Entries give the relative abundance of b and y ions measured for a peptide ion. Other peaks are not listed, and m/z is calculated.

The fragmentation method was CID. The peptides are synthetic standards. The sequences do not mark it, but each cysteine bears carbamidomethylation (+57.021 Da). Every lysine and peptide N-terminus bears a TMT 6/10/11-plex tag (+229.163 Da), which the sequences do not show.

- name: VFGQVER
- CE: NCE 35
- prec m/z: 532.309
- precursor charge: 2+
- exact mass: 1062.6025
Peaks
175.119 (370) y1
304.162 (30) y2
329.239 (350) b1
368.193 (30) y6²⁺
403.230 (40) y3
476.307 (240) b2
588.310 (190) y5
661.387 (660) b4
735.378 (880) y6
760.456 (510) b5
889.498 (1000) b6

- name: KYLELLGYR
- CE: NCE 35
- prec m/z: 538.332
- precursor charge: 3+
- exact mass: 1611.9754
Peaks
175.119 (70) y1
294.218 (130) b1²⁺
338.182 (20) y2
375.711 (230) y6²⁺
395.204 (70) y3
432.253 (220) y7²⁺
496.813 (800) b4²⁺
508.288 (90) y4
553.355 (320) b5²⁺
587.428 (30) b1
609.897 (390) b6²⁺
621.372 (230) y5
638.407 (1000) b7²⁺
719.939 (250) b8²⁺
750.414 (150) y6
863.499 (90) y7
992.618 (20) b4
1026.562 (100) y8
1275.808 (10) b7

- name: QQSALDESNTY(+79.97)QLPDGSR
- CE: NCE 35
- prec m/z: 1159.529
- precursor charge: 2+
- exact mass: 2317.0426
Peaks
358.229 (80) b1
434.199 (10) y4
486.287 (90) b2
531.252 (230) y5
558.740 (10) y9²⁺
573.319 (80) b3
644.357 (220) b4
757.441 (170) b5
772.395 (50) y7
872.468 (1000) b6
873.373 (220) y15²⁺
916.889 (20) y16²⁺
980.918 (10) y17²⁺
1001.510 (250) b7
1015.424 (70) y8
1088.542 (160) b8
1116.472 (140) y9
1202.585 (90) b9
1230.515 (50) y10
1303.633 (50) b10
1317.547 (160) y11
1446.590 (180) y12
1546.662 (30) b11
1561.617 (100) y13
1674.721 (140) b12
1745.738 (70) y15
1787.805 (250) b13
1832.770 (50) y16
1884.858 (10) b14
1999.885 (300) b15

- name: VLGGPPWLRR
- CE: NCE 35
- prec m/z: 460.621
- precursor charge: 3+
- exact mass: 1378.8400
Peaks
175.119 (150) y1
329.239 (90) b1
331.220 (30) y2
364.222 (30) y5²⁺
412.748 (110) y6²⁺
441.259 (40) y7²⁺
442.323 (70) b2
444.304 (80) y3
469.770 (40) y8²⁺
499.344 (110) b3
526.312 (140) y9²⁺
556.366 (1000) b4
603.371 (510) b9²⁺
630.383 (50) y4
653.418 (20) b5
727.436 (100) y5
936.550 (20) b7
1049.635 (20) b8

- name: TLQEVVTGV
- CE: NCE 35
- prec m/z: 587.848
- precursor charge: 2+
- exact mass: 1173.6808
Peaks
276.155 (409) y3
375.224 (136) y4
474.292 (45) y5
572.361 (45) b3
701.403 (45) b4
800.472 (295) b5
899.540 (1000) b6
1000.588 (68) b7
1057.609 (23) b8

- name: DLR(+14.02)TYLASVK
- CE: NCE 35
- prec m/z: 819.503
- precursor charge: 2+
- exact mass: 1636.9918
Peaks
345.197 (20) b1
376.276 (60) y1
475.344 (20) y2
562.376 (40) y3
582.335 (20) b8²⁺
590.866 (20) y8²⁺
633.413 (30) y4
647.408 (1000) y9²⁺
746.497 (20) y5
909.561 (20) y6
1010.608 (40) y7
1076.630 (10) b7
1163.662 (10) b8
1262.731 (20) b9
1293.809 (10) y9

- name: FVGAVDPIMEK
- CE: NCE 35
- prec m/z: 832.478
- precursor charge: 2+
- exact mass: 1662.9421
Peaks
376.276 (150) y1
377.239 (120) b1
476.307 (100) b2
505.318 (70) y2
533.328 (70) b3
604.366 (130) b4
636.359 (100) y3
703.434 (150) b5
749.443 (20) y4
818.461 (920) b6
846.496 (1000) y5
961.523 (150) y6
1028.598 (40) b8
1060.591 (90) y7
1131.628 (40) y8
1159.638 (30) b9
1188.650 (170) y9
1287.718 (130) y10
1288.681 (80) b10

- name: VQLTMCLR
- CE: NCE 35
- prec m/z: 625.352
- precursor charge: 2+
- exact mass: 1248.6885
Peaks
288.203 (53) y2
329.239 (368) b1
397.207 (395) y6²⁺
448.234 (79) y3
457.297 (395) b2
461.236 (53) y7²⁺
570.381 (368) b3
579.274 (342) y4
671.429 (421) b4
680.322 (290) y5
793.406 (342) y6
802.469 (342) b5
921.464 (1000) y7
962.500 (447) b6
1075.584 (237) b7

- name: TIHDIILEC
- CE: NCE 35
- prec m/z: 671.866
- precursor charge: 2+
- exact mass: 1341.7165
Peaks
308.091 (60) y2
348.698 (90) b4²⁺
405.240 (250) b5²⁺
421.175 (100) y3
444.302 (20) b2
461.782 (490) b6²⁺
518.324 (290) b7²⁺
534.259 (60) y4
581.361 (50) b3
582.845 (1000) b8²⁺
647.343 (20) y5
696.388 (60) b4
762.370 (10) y6
809.472 (180) b5
922.556 (380) b6
1035.640 (290) b7
1164.683 (70) b8